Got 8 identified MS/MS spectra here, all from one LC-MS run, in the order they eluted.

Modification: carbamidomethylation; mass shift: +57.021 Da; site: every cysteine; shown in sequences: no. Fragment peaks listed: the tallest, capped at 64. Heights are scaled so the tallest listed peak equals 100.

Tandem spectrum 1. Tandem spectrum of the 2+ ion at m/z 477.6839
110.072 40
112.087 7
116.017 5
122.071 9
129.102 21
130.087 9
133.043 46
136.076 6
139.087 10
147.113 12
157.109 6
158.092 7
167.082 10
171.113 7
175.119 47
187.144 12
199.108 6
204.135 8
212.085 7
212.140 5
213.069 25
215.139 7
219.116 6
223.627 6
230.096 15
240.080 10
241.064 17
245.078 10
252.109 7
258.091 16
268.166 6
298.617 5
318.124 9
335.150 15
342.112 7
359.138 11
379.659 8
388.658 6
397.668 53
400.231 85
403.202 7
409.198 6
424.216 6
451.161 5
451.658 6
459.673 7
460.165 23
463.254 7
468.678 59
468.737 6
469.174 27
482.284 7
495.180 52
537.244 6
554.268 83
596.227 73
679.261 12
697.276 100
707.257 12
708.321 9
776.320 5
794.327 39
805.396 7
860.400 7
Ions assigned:
| m/z | ion |
|---|---|
| 175.119 | y1+ +R |
| 335.150 | y2+ +C |
| 495.180 | y3+ +C |
| 596.227 | y4+ +T |
| 298.617 | y4++ |
| 697.276 | y5+ +T |
| 794.327 | y6+ +P |
| 397.668 | y6++ |
| 258.091 | b2+ +CP |
| 359.138 | b3+ +T |
| 157.109 | y1-H2O+ |
| 158.092 | y1-NH3+ |
| 318.124 | y2-NH3+ |
| 679.261 | y5-H2O+ |
| 776.320 | y6-H2O+ |
| 388.658 | y6-H2O++ |
| 240.080 | b2-H2O+ |
| 133.043 | a1+ |
| 230.096 | a2+ |
| 468.678 | p-H2O++ |
| 469.174 | p-NH3++ |
| 171.113 | internal PT-CO |
| 199.108 | internal PT |
| 112.087 | imm R-NH3 |
Assignment: CPTTCCR (0.99)
Formula: C34H59N13O13S3 | Source protein: Keratin-associated protein 4-3 (KRTAP4-3, Q9BYR4) | Position in protein: 175-181

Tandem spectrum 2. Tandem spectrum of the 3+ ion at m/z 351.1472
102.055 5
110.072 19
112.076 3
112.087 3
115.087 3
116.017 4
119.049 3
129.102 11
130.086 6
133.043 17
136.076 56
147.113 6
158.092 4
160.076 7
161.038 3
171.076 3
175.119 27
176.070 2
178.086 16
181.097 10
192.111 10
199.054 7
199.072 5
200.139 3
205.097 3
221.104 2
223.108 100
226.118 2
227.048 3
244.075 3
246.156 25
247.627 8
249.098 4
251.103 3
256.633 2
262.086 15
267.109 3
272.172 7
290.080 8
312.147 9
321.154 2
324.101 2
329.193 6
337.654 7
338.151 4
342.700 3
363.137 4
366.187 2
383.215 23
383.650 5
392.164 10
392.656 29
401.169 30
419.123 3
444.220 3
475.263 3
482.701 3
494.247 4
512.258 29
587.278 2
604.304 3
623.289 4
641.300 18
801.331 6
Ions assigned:
| m/z | ion |
|---|---|
| 175.119 | y1+ +R |
| 246.156 | y2+ +A |
| 383.215 | y3+ +H |
| 192.111 | y3++ |
| 512.258 | y4+ +Q[Deamidated] |
| 256.633 | y4++ |
| 641.300 | y5+ +E |
| 321.154 | y5++ |
| 801.331 | y6+ +C |
| 401.169 | y6++ |
| 482.701 | y7++ +Y |
| 251.103 | b2+ +SY |
| 158.092 | y1-NH3+ |
| 366.187 | y3-NH3+ |
| 494.247 | y4-H2O+ |
| 623.289 | y5-H2O+ |
| 312.147 | y5-H2O++ |
| 392.164 | y6-H2O++ |
| 392.656 | y6-NH3++ |
| 223.108 | a2+ |
| 262.086 | internal CE-CO |
| 267.109 | internal Q[Deamidated]H |
| 290.080 | internal CE |
| 324.101 | internal YC |
| 419.123 | internal CEQ[Deamidated] |
| 102.055 | imm E |
| 110.072 | imm H |
| 112.087 | imm R-NH3 |
| 133.043 | imm C(cam) |
| 136.076 | imm Y |
Assignment: SYCEQ[Deamidated]HAR (0.99)
Formula: C42H62N14O16S | Source protein: Guanine nucleotide-binding protein G(I)/G(S)/G(O) subunit gamma-7 (GNG7, O60262) | Position in protein: 37-44

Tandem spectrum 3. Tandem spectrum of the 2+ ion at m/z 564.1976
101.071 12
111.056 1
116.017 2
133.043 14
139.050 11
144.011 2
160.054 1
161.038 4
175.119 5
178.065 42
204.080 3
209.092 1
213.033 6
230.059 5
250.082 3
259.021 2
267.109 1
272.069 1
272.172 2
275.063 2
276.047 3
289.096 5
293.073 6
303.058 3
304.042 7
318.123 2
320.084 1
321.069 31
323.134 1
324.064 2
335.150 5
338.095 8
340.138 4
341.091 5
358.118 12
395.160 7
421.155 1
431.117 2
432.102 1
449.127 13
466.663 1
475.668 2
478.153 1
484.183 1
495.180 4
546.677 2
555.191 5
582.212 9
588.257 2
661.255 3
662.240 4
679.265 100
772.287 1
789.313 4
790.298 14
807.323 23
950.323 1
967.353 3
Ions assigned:
| m/z | ion |
|---|---|
| 175.119 | y1+ +R |
| 335.150 | y2+ +C |
| 495.180 | y3+ +C |
| 582.212 | y4+ +S |
| 679.265 | y5+ +P |
| 340.138 | y5++ |
| 807.323 | y6+ +Q |
| 967.353 | y7+ +C |
| 484.183 | y7++ |
| 321.069 | b2+ +CC |
| 449.127 | b3+ +Q |
| 318.123 | y2-NH3+ |
| 478.153 | y3-NH3+ |
| 661.255 | y5-H2O+ |
| 662.240 | y5-NH3+ |
| 789.313 | y6-H2O+ |
| 790.298 | y6-NH3+ |
| 395.160 | y6-H2O++ |
| 950.323 | y7-NH3+ |
| 475.668 | y7-NH3++ |
| 303.058 | b2-H2O+ |
| 431.117 | b3-H2O+ |
| 432.102 | b3-NH3+ |
| 133.043 | a1+ |
| 293.073 | a2+ |
| 555.191 | p-H2O++ |
| 289.096 | internal CQ |
| 101.071 | imm Q |
Assignment: CCQPSCCR (0.99)
Formula: C39H66N16O15S4 | Source protein: Keratin-associated protein 4-3 (KRTAP4-3, Q9BYR4) | Position in protein: 144-151

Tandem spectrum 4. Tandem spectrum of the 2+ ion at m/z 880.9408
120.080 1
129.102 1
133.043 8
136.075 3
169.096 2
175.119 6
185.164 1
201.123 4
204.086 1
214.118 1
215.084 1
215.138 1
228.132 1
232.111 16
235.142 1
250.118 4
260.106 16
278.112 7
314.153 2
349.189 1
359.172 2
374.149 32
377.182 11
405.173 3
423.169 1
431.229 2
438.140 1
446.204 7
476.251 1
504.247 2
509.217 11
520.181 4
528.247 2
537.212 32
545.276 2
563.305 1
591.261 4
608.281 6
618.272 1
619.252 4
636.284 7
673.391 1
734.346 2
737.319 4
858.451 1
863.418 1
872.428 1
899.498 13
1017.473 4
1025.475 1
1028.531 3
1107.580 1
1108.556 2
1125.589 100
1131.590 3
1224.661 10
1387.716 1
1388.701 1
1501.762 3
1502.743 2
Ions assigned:
| m/z | ion |
|---|---|
| 175.119 | y1+ +R |
| 673.391 | y6+ |
| 899.498 | y8+ +PE |
| 1028.531 | y9+ +E |
| 1125.589 | y10+ +P |
| 563.305 | y10++ |
| 1224.661 | y11+ +V |
| 1387.716 | y12+ +Y |
| 1501.762 | y13+ +N |
| 260.106 | b2+ +CV |
| 374.149 | b3+ +N |
| 537.212 | b4+ +Y |
| 636.284 | b5+ +V |
| 1107.580 | y10-H2O+ |
| 1108.556 | y10-NH3+ |
| 520.181 | b4-NH3+ |
| 618.272 | b5-H2O+ |
| 619.252 | b5-NH3+ |
| 133.043 | a1+ |
| 232.111 | a2+ |
| 509.217 | a4+ |
| 608.281 | a5+ |
| 872.428 | p-NH3++ |
| 214.118 | internal VN |
| 250.118 | internal NY-CO |
| 278.112 | internal NY |
| 377.182 | internal VNY |
| 476.251 | internal VNYV |
| 136.075 | imm Y |
Assignment: CVNYVPEPENSALLR (0.90)
Formula: C76H121N21O25S | Source protein: 26S proteasome non-ATPase regulatory subunit 2 (PSMD2, Q13200) | Position in protein: 236-250

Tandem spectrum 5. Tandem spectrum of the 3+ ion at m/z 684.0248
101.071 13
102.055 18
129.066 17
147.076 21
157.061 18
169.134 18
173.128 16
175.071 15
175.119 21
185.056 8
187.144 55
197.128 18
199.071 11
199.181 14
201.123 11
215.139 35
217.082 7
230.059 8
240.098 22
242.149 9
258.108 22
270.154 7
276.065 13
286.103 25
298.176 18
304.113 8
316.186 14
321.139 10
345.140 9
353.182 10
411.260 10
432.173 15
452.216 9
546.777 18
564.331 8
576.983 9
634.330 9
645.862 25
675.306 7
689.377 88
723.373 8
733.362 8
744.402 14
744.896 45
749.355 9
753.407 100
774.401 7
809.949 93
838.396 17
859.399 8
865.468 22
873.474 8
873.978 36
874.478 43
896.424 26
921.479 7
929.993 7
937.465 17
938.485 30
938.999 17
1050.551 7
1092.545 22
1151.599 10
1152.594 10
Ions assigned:
| m/z | ion |
|---|---|
| 175.119 | y1+ +R |
| 564.331 | y9++ |
| 645.862 | y10++ +Y |
| 689.377 | y11++ +S |
| 753.407 | y12++ +Q |
| 809.949 | y13++ +L |
| 873.978 | y14++ +Q |
| 175.071 | b2+ +SS |
| 304.113 | b3+ +E |
| 432.173 | b4+ +Q |
| 744.402 | y12-H2O++ |
| 744.896 | y12-NH3++ |
| 865.468 | y14-NH3++ |
| 929.993 | y15-NH3++ |
| 157.061 | b2-H2O+ |
| 286.103 | b3-H2O+ |
| 147.076 | a2+ |
| 199.071 | internal SE-H2O |
| 217.082 | internal SE |
| 240.098 | internal EQ-H2O |
| 242.149 | internal QL |
| 258.108 | internal EQ |
| 345.140 | internal SEQ |
| 101.071 | imm Q |
| 102.055 | imm E |
| 874.478 | y14++ iso1 |
Assignment: SSEQLQSYQAEIIELRR (0.99)
Formula: C87H144N26O31

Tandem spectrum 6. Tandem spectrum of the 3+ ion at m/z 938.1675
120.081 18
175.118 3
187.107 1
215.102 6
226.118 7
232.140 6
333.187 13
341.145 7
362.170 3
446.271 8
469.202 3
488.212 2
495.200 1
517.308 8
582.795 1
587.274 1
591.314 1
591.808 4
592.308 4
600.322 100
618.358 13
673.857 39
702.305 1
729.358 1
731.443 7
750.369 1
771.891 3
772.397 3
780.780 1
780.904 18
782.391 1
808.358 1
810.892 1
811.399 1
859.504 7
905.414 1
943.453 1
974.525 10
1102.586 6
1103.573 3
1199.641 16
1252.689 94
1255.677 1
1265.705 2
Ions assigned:
| m/z | ion |
|---|---|
| 175.118 | y1+ +R |
| 232.140 | y2+ +G |
| 333.187 | y3+ +T |
| 446.271 | y4+ +L |
| 517.308 | y5+ +A |
| 618.358 | y6+ +T |
| 731.443 | y7+ +L |
| 859.504 | y8+ +Q |
| 974.525 | y9+ +D |
| 1102.586 | y10+ +Q |
| 1199.641 | y11+ +P |
| 600.322 | y11++ |
| 673.857 | y12++ +F |
| 780.904 | y14++ +VD |
| 1252.689 | b11+ |
| 591.314 | y11-H2O++ |
| 591.808 | y11-NH3++ |
| 771.891 | y14-H2O++ |
| 772.397 | y14-NH3++ |
| 187.107 | internal VD-CO |
| 215.102 | internal VD |
| 226.118 | internal PQ |
| 341.145 | internal PQD |
| 362.170 | internal VDF |
| 469.202 | internal PQDQ |
| 488.212 | internal DFPQ |
| 120.081 | imm F |
| 592.308 | y11-NH3++ iso1 |
Assignment: IIPLISQ[Deamidated]CTPKVDFPQDQLTALTGR (0.85); IIPLISQCTPKVDFPQDQLTALTGR isolated at M+1 (0.10)
The 1 Da shift has two readings: isotope or deamidation.
Formula: C125H206N32O39S | Source protein: Malate dehydrogenase, mitochondrial (MDH2, P40926) | Position in protein: 205-229

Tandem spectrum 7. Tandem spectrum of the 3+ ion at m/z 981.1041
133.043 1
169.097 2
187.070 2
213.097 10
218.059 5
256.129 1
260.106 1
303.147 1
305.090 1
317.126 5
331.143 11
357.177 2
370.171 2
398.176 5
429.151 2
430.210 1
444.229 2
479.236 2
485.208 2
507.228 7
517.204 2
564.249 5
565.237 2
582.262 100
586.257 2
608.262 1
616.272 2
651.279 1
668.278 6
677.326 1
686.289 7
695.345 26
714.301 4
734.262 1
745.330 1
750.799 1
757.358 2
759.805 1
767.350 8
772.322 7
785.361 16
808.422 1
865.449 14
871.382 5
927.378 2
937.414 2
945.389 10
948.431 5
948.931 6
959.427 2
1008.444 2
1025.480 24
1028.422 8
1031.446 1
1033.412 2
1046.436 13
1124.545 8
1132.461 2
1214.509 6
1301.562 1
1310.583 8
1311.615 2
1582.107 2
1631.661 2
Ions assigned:
| m/z | ion |
|---|---|
| 213.097 | y2+ +HG |
| 398.176 | y4+ +GQ |
| 485.208 | y5+ +S |
| 582.262 | y6+ +P |
| 695.345 | y7+ +L |
| 808.422 | y8+ +L |
| 865.449 | y9+ +G |
| 1025.480 | y10+ +C |
| 1124.545 | y11+ +V |
| 948.431 | y19++ |
| 218.059 | b2+ +CG |
| 429.151 | b5+ +PGG |
| 686.289 | b8+ +GSL |
| 785.361 | b9+ +V |
| 945.389 | b10+ +C |
| 1046.436 | b11+ +T |
| 1301.562 | b14+ +PAS |
| 564.249 | y6-H2O+ |
| 565.237 | y6-NH3+ |
| 677.326 | y7-H2O+ |
| 1008.444 | y10-NH3+ |
| 668.278 | b8-H2O+ |
| 767.350 | b9-H2O+ |
| 927.378 | b10-H2O+ |
| 1028.422 | b11-H2O+ |
| 133.043 | a1+ |
| 757.358 | a9+ |
| 169.097 | internal PA |
| 187.070 | internal GE |
| 256.129 | internal PAS |
| 260.106 | internal VC |
| 305.090 | internal SCG |
| 317.126 | internal VCG |
| 331.143 | internal CGL |
| 357.177 | internal TPAS |
| 370.171 | internal PSGQ |
| 430.210 | internal VCGL |
| 444.229 | internal CGLL |
| 507.228 | internal PSGQH |
| 948.931 | y19++ iso1 |
Assignment: CGPGGGSLVCTPASCGLGEVCGLLPSGQHG (0.99)
Formula: C119H193N37O42S4 | Source protein: IgGFc-binding protein (FCGBP, Q9Y6R7)

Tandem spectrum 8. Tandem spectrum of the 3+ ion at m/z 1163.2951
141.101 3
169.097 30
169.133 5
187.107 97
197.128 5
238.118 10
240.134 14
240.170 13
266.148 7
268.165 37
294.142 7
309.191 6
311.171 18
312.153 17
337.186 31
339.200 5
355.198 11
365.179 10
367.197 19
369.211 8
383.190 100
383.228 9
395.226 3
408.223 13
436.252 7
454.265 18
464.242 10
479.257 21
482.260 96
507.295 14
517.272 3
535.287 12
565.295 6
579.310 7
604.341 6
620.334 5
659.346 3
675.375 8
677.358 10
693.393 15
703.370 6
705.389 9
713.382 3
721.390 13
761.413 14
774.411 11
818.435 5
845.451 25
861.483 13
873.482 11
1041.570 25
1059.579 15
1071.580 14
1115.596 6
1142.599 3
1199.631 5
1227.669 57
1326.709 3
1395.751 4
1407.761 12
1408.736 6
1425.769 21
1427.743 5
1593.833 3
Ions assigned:
| m/z | ion |
|---|---|
| 187.107 | y2+ +PA |
| 383.228 | y4+ +PV |
| 454.265 | y5+ +A |
| 693.393 | y8+ +PAA |
| 861.483 | y10+ +PA |
| 1059.579 | y12+ +PT |
| 1227.669 | y14+ +PA |
| 312.153 | b3+ +[Acetyl]-ATP |
| 383.190 | b4+ +A |
| 482.260 | b5+ +V |
| 579.310 | b6+ +P |
| 169.097 | y2-H2O+ |
| 268.165 | y3-H2O+ |
| 1041.570 | y12-H2O+ |
| 1395.751 | y16-H2O+ |
| 294.142 | b3-H2O+ |
| 365.179 | b4-H2O+ |
| 818.435 | b9-H2O+ |
| 355.198 | a4+ |
| 169.133 | internal VP-CO |
| 197.128 | internal VP |
| 240.134 | internal PAA |
| 266.148 | internal APP |
| 311.171 | internal PAAA |
| 337.186 | internal APPA |
| 339.200 | internal VPAA |
| 367.197 | internal PPAT |
| 369.211 | internal TPAV |
| 395.226 | internal PTPV |
| 408.223 | internal PAAAP |
| 436.252 | internal PVPAA |
| 479.257 | internal PAAAPA |
| 507.295 | internal PVPAAA |
| 535.287 | internal PAPTPA |
| 565.295 | internal PPATPT |
Assignment: [Acetyl]-ATPAVPVSAPPATPTPVPAAAPASVPAPTPAPAAAPVPA (0.90)
Formula: C161H255N39O47 | Source protein: Eukaryotic translation initiation factor 3 subunit F (EIF3F, O00303) | Position in protein: 2-40

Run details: Taxonomy: Homo sapiens. The sample: material: colorectal tissue, microdissected cells (FFPE); clinical group: adenoma. Peptide fragmentation: HCD.